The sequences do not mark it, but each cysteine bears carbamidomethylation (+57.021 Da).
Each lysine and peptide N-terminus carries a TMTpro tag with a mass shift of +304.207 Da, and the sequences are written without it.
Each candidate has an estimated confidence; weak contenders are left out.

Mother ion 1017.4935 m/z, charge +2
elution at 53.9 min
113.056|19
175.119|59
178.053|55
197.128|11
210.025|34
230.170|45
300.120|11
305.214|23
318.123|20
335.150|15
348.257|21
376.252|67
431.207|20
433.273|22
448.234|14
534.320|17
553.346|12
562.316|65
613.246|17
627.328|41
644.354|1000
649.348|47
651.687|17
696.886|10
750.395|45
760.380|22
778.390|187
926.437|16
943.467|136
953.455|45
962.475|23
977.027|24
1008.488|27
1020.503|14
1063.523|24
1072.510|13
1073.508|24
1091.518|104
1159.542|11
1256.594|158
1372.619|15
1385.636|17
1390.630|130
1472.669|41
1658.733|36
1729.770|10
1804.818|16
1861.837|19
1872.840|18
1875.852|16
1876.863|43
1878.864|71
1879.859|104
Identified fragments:
- 644.354: y(5)
- 778.390: b(5)
- 1256.594: y(11)
- 943.467: y(8)
- 1390.630: b(11)
- 1091.518: b(8)
- 376.252: b(1)
- 562.316: b(3)
- 175.119: y(1)
- 649.348: b(4)
- 750.395: a(5)
- 1472.669: y(13)
- 627.328: y(5)-NH3
- 1658.733: y(15)
- 1008.488: p-H2O++
- 1073.508: b(8)-H2O
- 1063.523: a(8)
- 962.475: b(7)
- 305.214: tag ion
- 760.380: b(5)-H2O
- 433.273: b(2)
- 348.257: a(1)
- 318.123: y(2)-NH3
- 431.207: y(3)-NH3
- 1385.636: y(12)
- 534.320: a(3)
- 613.246: int. PSEPSD
- 926.437: y(8)-NH3
- 1372.619: b(11)-H2O
- 335.150: y(2)
- 448.234: y(3)
- 1072.510: y(9)
- 197.128: int. PV
- 1159.542: y(10)
- 300.120: int. PSD
First choice: AGESEPSEPSDPVLCR, 0.99
Precursor mass error: +1.4 ppm
Explained intensity: 81%
Backbone bonds with an ion: 12 of 15
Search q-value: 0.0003
From protein: Titin (Ttn, A2ASS6)
Position in protein: 15852-15867
Species: Mus musculus
Observed mass: 2032.972 Da

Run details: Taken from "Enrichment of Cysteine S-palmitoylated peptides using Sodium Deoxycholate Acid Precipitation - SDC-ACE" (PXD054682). Organisms in this study: Acyrthosiphon pisum and Mus musculus. Peptides were produced with trypsin as the protease. Fragmentation was done with HCD.